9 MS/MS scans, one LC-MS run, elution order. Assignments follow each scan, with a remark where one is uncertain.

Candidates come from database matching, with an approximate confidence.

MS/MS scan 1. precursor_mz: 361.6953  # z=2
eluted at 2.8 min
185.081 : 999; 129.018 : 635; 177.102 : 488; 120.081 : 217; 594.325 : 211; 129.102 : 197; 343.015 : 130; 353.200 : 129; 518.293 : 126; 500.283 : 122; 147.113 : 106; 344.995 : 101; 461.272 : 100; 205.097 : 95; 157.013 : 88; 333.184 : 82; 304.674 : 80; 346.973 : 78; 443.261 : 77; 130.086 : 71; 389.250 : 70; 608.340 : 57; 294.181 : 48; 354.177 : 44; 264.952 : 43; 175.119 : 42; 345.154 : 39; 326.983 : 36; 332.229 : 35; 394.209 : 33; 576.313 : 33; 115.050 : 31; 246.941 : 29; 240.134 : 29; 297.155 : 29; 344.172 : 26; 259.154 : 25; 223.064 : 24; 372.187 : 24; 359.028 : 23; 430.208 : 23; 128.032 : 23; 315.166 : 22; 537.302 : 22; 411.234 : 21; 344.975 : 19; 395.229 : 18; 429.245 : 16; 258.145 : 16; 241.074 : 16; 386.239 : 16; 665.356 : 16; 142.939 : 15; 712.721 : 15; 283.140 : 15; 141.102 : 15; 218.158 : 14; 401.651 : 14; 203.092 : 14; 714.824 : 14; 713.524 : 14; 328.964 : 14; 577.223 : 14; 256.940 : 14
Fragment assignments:
147.11	y1+ +K
332.23	y3+ +GK
461.27	y4+ +E
608.34	y5+ +F
304.67	y5++
665.36	y6+ +G
333.18	y6++
115.05	b2+ +GG
129.10	y1-H2O+
130.09	y1-NH3+
443.26	y4-H2O+
120.08	immonium F
Leading candidate: GGFEGKK (prob. 80%)
Probable second peptide in the scan: KGAATFK, 2+, precursor 361.71. Ions: y2+ 294.18, y3+ 395.23, b5+ 429.25, y5+ 537.30, b6+ 576.31, y6+ 594.33

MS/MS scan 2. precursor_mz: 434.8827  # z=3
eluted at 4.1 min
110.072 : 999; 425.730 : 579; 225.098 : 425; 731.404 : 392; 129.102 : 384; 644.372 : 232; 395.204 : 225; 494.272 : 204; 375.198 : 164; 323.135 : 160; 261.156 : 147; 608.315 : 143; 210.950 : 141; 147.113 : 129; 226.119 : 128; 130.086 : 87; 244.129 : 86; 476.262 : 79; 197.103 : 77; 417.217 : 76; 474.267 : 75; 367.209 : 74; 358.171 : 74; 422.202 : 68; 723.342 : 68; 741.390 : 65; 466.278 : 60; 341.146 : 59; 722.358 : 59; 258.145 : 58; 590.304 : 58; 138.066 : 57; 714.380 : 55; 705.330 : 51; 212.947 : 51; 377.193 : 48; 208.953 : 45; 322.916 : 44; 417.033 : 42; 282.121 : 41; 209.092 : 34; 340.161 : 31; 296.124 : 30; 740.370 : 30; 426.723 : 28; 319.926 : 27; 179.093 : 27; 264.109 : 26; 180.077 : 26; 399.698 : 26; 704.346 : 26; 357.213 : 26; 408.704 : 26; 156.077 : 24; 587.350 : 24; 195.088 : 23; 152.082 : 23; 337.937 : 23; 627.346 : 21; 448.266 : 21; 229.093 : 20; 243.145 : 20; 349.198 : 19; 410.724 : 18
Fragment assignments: none made
Leading candidate: unknown
Seems to contain ions of: HSGLVNNK, 2+, precursor 434.74. Ions: y1+ 147.11, b2+ 225.10, y2+ 261.16, b3+ 282.12, y3+ 375.20, b4+ 395.20, y4+ 474.27, b5+ 494.27, y5+ 587.35, b6+ 608.32, y6+ 644.37, b7+ 722.36, y7+ 731.40

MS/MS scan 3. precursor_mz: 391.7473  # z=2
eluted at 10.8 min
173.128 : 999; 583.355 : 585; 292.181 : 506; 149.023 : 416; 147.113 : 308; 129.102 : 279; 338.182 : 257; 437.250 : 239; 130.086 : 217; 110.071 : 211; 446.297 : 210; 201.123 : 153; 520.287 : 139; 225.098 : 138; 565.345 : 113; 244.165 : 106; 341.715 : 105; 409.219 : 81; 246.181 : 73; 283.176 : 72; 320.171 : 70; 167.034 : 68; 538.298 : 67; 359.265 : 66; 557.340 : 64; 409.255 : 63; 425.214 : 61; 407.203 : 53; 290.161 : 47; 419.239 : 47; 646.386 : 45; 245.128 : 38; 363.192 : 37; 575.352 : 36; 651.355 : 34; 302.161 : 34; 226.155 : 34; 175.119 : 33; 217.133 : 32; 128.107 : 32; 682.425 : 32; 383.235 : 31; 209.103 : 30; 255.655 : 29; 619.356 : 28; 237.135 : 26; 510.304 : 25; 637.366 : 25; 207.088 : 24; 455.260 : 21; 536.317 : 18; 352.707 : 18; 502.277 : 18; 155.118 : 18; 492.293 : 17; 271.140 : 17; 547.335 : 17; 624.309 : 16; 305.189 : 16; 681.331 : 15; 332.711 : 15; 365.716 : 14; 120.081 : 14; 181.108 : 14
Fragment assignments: none made
Leading candidate: no peptide assigned
Seems to contain ions of: TVHSLVK, 2+, precursor 392.24. Ions: y1+ 147.11, b2+ 201.12, y2+ 246.18, b3+ 338.18, y3+ 359.27, b4+ 425.21, y4+ 446.30, b5+ 538.30, y5+ 583.36, b6+ 637.37, y6+ 682.43

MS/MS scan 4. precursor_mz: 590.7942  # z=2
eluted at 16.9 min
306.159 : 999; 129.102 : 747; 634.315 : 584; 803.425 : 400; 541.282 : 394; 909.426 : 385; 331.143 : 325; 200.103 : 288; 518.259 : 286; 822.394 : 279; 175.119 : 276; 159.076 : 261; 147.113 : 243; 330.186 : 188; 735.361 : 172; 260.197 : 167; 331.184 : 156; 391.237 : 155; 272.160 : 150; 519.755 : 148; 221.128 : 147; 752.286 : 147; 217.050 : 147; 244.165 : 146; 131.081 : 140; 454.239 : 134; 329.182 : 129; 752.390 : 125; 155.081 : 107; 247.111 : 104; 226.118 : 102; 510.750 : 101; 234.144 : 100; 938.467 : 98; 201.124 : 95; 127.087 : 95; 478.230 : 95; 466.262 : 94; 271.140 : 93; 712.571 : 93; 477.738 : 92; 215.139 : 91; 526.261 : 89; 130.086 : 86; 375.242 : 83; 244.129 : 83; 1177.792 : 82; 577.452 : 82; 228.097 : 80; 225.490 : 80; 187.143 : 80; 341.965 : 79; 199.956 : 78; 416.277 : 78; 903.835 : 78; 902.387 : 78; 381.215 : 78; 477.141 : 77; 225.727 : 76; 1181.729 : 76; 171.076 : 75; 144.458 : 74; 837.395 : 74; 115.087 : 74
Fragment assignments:
175.12	y1+ +R
634.32	y6+
735.36	y7+ +T
822.39	y8+ +S
909.43	y9+ +S
159.08	b2+ +SA
272.16	b3+ +L
131.08	a2+
244.17	a3+
Leading candidate: SALSSTPSSTSR (prob. 95%)
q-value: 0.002 | Protein's organism: Phaffia rhodozyma

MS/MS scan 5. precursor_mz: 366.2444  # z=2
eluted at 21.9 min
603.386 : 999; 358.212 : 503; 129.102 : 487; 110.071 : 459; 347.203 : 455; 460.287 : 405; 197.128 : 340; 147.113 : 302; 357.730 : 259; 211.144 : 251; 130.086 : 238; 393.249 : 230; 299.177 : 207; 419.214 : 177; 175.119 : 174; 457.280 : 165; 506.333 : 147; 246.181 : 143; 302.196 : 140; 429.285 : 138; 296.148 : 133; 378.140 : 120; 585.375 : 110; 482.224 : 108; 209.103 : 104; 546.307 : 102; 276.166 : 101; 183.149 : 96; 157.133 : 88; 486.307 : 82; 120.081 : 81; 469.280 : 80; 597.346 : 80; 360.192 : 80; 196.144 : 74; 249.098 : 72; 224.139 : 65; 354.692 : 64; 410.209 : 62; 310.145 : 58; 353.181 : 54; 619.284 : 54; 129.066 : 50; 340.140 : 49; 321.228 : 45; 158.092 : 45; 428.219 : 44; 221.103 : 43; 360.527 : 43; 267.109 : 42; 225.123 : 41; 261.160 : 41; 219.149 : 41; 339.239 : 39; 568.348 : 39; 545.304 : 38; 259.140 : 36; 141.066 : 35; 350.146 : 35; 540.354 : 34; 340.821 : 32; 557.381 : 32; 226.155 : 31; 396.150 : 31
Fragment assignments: none made
Leading candidate: none found

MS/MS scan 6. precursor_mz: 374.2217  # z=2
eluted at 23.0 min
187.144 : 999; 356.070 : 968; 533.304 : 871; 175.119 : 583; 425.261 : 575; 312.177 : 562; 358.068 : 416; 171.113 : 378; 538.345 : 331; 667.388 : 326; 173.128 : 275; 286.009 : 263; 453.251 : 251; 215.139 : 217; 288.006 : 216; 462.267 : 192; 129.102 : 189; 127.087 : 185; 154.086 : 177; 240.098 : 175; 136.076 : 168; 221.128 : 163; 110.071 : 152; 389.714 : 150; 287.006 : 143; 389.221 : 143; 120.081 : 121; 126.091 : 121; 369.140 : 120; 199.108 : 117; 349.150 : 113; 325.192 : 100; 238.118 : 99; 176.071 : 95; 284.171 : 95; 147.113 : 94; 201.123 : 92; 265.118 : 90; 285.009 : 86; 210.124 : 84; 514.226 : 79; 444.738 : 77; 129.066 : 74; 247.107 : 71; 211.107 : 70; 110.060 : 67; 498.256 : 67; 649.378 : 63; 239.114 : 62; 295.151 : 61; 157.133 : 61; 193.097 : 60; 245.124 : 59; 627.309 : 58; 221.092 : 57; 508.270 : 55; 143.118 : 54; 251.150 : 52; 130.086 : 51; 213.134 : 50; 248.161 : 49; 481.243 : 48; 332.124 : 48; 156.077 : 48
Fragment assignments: none made
Leading candidate: unassigned

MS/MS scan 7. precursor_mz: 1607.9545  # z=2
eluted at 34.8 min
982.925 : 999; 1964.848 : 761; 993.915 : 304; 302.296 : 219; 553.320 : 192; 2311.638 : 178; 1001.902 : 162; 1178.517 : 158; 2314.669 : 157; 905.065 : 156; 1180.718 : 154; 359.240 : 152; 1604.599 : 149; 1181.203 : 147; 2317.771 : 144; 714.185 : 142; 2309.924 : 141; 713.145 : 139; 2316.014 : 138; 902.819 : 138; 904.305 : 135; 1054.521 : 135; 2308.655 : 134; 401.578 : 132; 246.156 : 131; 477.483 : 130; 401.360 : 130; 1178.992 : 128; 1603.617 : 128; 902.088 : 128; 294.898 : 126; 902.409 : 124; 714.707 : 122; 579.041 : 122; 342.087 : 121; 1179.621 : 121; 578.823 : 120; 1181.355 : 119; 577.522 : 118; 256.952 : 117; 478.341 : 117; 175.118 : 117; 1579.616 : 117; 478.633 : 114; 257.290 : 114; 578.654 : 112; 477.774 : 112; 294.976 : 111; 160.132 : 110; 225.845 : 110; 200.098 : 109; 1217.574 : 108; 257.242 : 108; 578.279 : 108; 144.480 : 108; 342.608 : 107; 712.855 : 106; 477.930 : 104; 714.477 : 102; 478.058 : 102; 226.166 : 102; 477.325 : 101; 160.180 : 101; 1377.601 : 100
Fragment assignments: none made
Leading candidate: unknown

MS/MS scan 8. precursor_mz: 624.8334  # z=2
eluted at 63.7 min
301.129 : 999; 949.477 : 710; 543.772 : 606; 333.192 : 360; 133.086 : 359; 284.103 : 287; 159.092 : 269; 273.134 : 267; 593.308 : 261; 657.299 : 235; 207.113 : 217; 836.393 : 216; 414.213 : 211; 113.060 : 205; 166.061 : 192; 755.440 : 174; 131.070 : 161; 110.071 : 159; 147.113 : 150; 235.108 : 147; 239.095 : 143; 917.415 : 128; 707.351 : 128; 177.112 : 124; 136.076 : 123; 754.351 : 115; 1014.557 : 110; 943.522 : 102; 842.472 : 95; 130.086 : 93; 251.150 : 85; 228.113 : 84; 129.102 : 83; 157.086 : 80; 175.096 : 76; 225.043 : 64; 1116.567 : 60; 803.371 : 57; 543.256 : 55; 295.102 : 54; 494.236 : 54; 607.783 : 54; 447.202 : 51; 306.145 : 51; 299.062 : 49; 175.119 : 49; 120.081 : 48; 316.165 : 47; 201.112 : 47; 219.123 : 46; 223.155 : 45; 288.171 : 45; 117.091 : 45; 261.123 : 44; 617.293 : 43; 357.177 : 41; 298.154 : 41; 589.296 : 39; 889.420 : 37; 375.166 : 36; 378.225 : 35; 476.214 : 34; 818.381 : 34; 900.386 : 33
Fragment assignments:
175.12	y1+ +R
755.44	y6+
378.23	y6++
842.47	y7+ +S
943.52	y8+ +T
1014.56	y9+ +A
235.11	b2+ +SF
306.15	b3+ +A
476.21	b5-H2O+
207.11	a2+
120.08	immonium F
Leading candidate: SFATSPQLLER (prob. 85%)
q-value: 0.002 | Protein's organism: Phaffia rhodozyma
Probable second peptide in the scan: YHLENPYWK, 2+, precursor 625.30. Ions: y1+ 147.11, b2+ 301.13, y2+ 333.19, b3+ 414.21, b4+ 543.26, y4+ 593.31, b5+ 657.30, y5+ 707.35, b6+ 754.35, y6+ 836.39, b7+ 917.42, y7+ 949.48

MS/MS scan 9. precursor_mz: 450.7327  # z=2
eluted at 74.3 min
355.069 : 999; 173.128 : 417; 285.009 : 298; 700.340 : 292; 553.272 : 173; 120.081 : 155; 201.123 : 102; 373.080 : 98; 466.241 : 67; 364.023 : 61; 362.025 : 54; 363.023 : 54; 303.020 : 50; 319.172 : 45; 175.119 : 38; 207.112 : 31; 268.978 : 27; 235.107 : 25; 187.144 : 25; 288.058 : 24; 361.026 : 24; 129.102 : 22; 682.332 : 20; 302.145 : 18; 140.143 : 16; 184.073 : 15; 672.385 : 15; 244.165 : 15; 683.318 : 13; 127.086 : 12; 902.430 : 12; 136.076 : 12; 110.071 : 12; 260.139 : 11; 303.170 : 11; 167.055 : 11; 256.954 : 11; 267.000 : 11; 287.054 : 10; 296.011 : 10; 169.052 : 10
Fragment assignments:
175.12	y1+ +R
319.17	y3+ +GS
466.24	y4+ +F
553.27	y5+ +S
700.34	y6+ +F
201.12	b2+ +SL
302.15	y3-NH3+
682.33	y6-H2O+
683.32	y6-NH3+
173.13	a2+
207.11	internal FS-CO
235.11	internal FS
120.08	immonium F
Leading candidate: SLFSFGSR (prob. 95%)
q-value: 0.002 | Protein's organism: Phaffia rhodozyma

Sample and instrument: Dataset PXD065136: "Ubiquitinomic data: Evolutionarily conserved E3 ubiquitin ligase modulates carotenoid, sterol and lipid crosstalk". This one is from Phaffia rhodozyma. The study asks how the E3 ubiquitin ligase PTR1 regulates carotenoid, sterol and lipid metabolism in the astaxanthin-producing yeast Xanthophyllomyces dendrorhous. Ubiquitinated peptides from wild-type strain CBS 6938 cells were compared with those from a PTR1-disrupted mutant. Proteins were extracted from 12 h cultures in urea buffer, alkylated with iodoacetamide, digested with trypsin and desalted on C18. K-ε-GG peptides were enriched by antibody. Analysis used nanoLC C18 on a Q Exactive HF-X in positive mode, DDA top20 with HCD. The sample: strain: CBS 6938; material: cells; time: 12 h culture; extract: K-ε-GG ubiquitin remnant peptide enrichment. enzyme=trypsin. The instrument was Q Exactive HF-X, and the fragmentation method was HCD.